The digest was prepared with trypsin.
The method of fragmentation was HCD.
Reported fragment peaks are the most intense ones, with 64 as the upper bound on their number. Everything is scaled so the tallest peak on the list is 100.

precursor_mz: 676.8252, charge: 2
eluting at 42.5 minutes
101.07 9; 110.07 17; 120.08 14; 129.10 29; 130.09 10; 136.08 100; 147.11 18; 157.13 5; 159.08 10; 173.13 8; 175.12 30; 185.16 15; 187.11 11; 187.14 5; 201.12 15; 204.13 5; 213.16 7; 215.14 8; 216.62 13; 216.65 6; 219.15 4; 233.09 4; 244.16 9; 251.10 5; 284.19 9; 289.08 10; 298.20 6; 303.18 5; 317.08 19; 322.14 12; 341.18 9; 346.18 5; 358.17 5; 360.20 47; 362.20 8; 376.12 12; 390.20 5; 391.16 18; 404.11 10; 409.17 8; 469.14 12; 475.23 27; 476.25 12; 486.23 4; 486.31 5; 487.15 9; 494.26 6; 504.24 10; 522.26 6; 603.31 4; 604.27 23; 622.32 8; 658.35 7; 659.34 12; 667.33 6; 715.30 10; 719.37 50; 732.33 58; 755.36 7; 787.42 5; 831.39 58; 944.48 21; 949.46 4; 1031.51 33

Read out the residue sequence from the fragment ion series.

Precursor m/z 676.8252 at 2+ works out to 1351.636 Da neutral mass.

y fragments, read from the C-terminus, starting with one water and one proton (19.018):
y1 175.12: +156.10 = R
y2 303.18: +128.06 = Q
y3 360.20: +57.02 = G
y4 475.23: +115.03 = tentatively D
y5 604.27: +129.04 = E
y6 732.33: +128.06 = Q
y7 831.39: +99.06 = V
y8 944.48: +113.09 = L/I
y9 1031.51: +87.03 = S
From: last y ion; to: whole peptide (MH+); difference: 321.13 = a gap, left open

From the N-terminus, the b series, with one proton (1.007) as its origin:
b2 159.08: +158.07 = maybe A + S, or G + T; order not shown
b3 322.14: +163.06 = Y
b4 409.17: +87.03 = S
b5 522.26: +113.09 = L/I

Combined: (158.07 Da)YSLVQE(115.03 Da)GQR. These steps give only the mass of each gap. Read L as L or I.

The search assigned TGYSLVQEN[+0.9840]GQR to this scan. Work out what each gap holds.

TG weighs 158.069, for the gap of 158.07.
N[+0.9840] weighs 115.027, for the gap of 115.03.
Calculated mass 1351.637 Da; observed 1351.636 Da.

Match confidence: 99%
Peaks accounted for:
175.12 y1+
303.18 y2+
360.20 y3+
475.23 y4+
604.27 y5+
732.33 y6+
831.39 y7+
944.48 y8+
1031.51 y9+
159.08 b2+
322.14 b3+
409.17 b4+
522.26 b5+
715.30 y6-NH3+
391.16 b4-H2O+
504.24 b5-H2O+
603.31 b6-H2O+
494.26 a5+
173.13 internal SL-CO
185.16 internal LV-CO
201.12 internal SL
213.16 internal LV
233.09 internal YS-H2O
251.10 internal YS
101.07 imm(Q)
136.08 imm(Y)